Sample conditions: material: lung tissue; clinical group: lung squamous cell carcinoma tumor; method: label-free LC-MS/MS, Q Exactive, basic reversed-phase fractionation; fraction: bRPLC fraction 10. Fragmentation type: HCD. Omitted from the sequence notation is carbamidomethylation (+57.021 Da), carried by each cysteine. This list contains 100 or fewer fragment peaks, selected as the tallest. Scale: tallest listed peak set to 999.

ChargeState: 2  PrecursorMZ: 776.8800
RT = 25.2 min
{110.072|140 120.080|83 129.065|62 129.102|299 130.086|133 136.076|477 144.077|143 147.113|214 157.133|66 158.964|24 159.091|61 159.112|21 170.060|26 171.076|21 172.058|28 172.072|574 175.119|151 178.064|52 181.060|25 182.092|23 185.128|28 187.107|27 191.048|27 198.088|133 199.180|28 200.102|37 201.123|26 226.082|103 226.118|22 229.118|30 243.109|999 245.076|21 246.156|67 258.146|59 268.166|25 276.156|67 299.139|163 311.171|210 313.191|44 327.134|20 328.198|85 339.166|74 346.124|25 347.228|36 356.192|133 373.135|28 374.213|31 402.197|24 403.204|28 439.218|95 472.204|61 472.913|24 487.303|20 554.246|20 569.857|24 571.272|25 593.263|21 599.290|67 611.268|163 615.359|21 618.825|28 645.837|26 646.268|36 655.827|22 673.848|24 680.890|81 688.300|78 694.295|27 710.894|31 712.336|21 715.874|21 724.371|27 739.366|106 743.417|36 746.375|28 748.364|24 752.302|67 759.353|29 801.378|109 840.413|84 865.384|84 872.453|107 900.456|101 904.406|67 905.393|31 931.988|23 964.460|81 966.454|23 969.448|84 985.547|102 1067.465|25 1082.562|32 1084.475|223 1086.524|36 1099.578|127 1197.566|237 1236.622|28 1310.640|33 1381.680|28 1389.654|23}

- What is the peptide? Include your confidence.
  (carb)-QAILDETKGDYEK
P(correct): 0.99

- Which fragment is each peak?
  147.113 (y1); 276.156 (y2); 439.218 (y3); 554.246 (y4); 611.268 (y5); 739.366 (y6); 840.413 (y7); 969.448 (y8); 1084.475 (y9); 1197.566 (y10); 599.290 (y10²⁺); 1310.640 (y11); 655.827 (y11²⁺); 1381.680 (y12); 172.072 (b1); 243.109 (b2); 356.192 (b3); 129.102 (y1-H2O); 130.086 (y1-NH3); 258.146 (y2-H2O); 593.263 (y5-H2O); 1067.465 (y9-NH3); 226.082 (b2-NH3); 339.166 (b3-NH3); 144.077 (a1); 328.198 (a3); 157.133 (internal-AI-CO); 185.128 (internal-AI); 201.123 (internal-LD-CO); 229.118 (internal-LD); 245.076 (internal-DE); 346.124 (internal-DET); 402.197 (internal-TKGD); 136.076 (immonium Y)